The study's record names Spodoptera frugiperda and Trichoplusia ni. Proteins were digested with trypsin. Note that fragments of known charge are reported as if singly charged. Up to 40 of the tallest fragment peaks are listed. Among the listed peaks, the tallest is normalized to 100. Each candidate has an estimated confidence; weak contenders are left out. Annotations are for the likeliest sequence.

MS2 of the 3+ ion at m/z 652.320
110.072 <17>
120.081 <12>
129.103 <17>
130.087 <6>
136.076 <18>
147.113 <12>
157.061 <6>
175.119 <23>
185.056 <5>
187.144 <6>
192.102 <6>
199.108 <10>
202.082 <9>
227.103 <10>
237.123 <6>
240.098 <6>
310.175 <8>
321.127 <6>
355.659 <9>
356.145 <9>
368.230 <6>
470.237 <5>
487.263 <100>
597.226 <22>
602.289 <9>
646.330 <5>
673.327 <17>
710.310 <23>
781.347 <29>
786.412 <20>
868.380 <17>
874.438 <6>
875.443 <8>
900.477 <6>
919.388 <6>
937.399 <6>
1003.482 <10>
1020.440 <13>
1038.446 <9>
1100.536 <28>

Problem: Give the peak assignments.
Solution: 487.263 (y4), 781.347 (b7), 710.310 (b6), 175.119 (y1), 597.226 (b5), 786.412 (y7), 868.380 (b8), 673.327 (y6), 110.072 (imm. H), 1038.446 (b10-H2O), 355.659 (b6++), 602.289 (y5), 937.399 (b9-H2O), 470.237 (y4-NH3)

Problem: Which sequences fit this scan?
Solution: HEDTNLASSTLIADPSQR
Certainty: 0.99

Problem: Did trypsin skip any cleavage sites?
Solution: Missed sites: 0.

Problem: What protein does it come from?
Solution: Beta-arrestin-1 isoform X1 (LOC118269428, A0A9R0DWP7, Spodoptera frugiperda), residues 331 to 348; it is shared, with other genes numbering 1.